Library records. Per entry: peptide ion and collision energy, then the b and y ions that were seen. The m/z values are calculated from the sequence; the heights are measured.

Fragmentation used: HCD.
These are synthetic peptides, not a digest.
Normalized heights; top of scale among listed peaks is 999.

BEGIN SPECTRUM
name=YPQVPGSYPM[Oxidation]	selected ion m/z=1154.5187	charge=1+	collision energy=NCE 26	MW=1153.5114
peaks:
263.1060 ... 180 y2
389.1819 ... 40 b3
426.1693 ... 40 y3
488.2504 ... 160 b4
585.3031 ... 20 b5
642.3246 ... 30 b6
667.2756 ... 999 y6
729.3566 ... 90 b7
766.3440 ... 80 y7
892.4199 ... 460 b8
894.4026 ... 20 y8
989.4727 ... 20 b9
991.4553 ... 30 y9
END SPECTRUM

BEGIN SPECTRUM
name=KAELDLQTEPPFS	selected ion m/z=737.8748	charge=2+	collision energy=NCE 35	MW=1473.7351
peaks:
200.1394 ... 20 b2
253.1183 ... 70 y2
329.1819 ... 30 b3
350.1711 ... 300 y3
442.2660 ... 50 b4
447.2238 ... 999 y4
557.2930 ... 100 b5
563.2930 ... 10 b10 2+
670.3770 ... 70 b6
798.4356 ... 70 b7
899.4833 ... 40 b8
1028.5259 ... 160 b9
1125.5786 ... 10 b10
END SPECTRUM

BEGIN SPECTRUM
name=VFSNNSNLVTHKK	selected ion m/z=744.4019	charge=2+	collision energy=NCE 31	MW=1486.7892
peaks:
147.1128 ... 160 y1
247.1441 ... 529 b2
275.2078 ... 270 y2
334.1761 ... 120 b3
412.2667 ... 320 y3
513.3143 ... 539 y4
577.8174 ... 260 y10 2+
612.3828 ... 180 y5
621.3335 ... 999 y11 2+
694.8677 ... 629 y12 2+
725.4669 ... 120 y6
839.5098 ... 160 y7
876.4210 ... 80 b8
926.5418 ... 280 y8
1040.5847 ... 250 y9
1154.6277 ... 170 y10
1241.6597 ... 849 y11
END SPECTRUM

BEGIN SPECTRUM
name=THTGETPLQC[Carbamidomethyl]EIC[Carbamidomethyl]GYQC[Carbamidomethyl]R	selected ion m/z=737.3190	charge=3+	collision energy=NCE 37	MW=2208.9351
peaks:
175.1190 ... 210 y1
239.1139 ... 450 b2
314.1403 ... 40 b6 2+
335.1496 ... 190 y2
340.1616 ... 150 b3
362.6667 ... 110 b7 2+
397.1830 ... 50 b4
419.2087 ... 20 b8 2+
422.1654 ... 60 y6 2+
463.2082 ... 240 y3
483.2380 ... 40 b9 2+
526.2256 ... 230 b5
563.2533 ... 40 b10 2+
626.2715 ... 170 y4
627.2733 ... 699 b6
627.7746 ... 10 b11 2+
683.2930 ... 709 y5
724.3260 ... 40 b7
837.4101 ... 240 b8
843.3236 ... 999 y6
956.4077 ... 410 y7
965.4687 ... 140 b9
1085.4503 ... 200 y8
1125.4994 ... 20 b10
1245.4810 ... 250 y9
1254.5419 ... 80 b11
1373.5396 ... 40 y10
END SPECTRUM

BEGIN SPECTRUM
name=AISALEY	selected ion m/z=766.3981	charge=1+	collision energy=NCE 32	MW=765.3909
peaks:
182.0812 ... 62 y1
185.1284 ... 579 b2
272.1605 ... 950 b3
311.1237 ... 99 y2
343.1976 ... 999 b4
424.2078 ... 62 y3
456.2816 ... 173 b5
585.3243 ... 37 b6
END SPECTRUM

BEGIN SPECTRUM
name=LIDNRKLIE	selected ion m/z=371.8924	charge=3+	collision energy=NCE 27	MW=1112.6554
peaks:
148.0604 ... 160 y1
227.1754 ... 70 b2
261.1445 ... 140 y2
342.2024 ... 20 b3
370.7243 ... 220 b6 2+
386.7374 ... 390 y6 2+
427.2664 ... 240 b7 2+
444.2509 ... 759 y7 2+
500.7929 ... 999 y8 2+
740.4413 ... 190 b6
772.4676 ... 30 y6
853.5254 ... 30 b7
887.4945 ... 50 y7
END SPECTRUM

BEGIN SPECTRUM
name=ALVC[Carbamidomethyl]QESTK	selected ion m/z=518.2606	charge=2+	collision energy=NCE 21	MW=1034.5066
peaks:
147.1128 ... 40 y1
185.1284 ... 599 b2
248.1605 ... 30 y2
284.1969 ... 250 b3
335.1925 ... 70 y3
376.6658 ... 40 y6 2+
426.2000 ... 969 y7 2+
444.2275 ... 20 b4
464.2351 ... 60 y4
482.7420 ... 150 y8 2+
572.2861 ... 20 b5
592.2937 ... 150 y5
701.3287 ... 30 b6
752.3243 ... 859 y6
788.3607 ... 10 b7
851.3928 ... 999 y7
889.4084 ... 30 b8
END SPECTRUM

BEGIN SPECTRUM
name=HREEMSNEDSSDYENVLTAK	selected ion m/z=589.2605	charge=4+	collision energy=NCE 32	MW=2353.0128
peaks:
147.1128 ... 400 y1
218.1499 ... 200 y2
319.1976 ... 400 y3
432.2816 ... 400 y4
507.2089 ... 400 b8 2+
564.7224 ... 799 b9 2+
608.2384 ... 400 b10 2+
645.3930 ... 599 y6
709.2679 ... 999 b12 2+
774.4356 ... 400 y7
END SPECTRUM

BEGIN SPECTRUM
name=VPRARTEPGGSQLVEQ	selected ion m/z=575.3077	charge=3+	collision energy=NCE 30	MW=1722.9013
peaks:
147.0764 ... 529 y1
276.1190 ... 180 y2
375.1874 ... 20 y3
405.7327 ... 10 b7 2+
511.2805 ... 20 b10 2+
554.7965 ... 50 b11 2+
618.8258 ... 579 b12 2+
675.3679 ... 999 b13 2+
724.9020 ... 969 b14 2+
789.4233 ... 689 b15 2+
810.4581 ... 20 b7
END SPECTRUM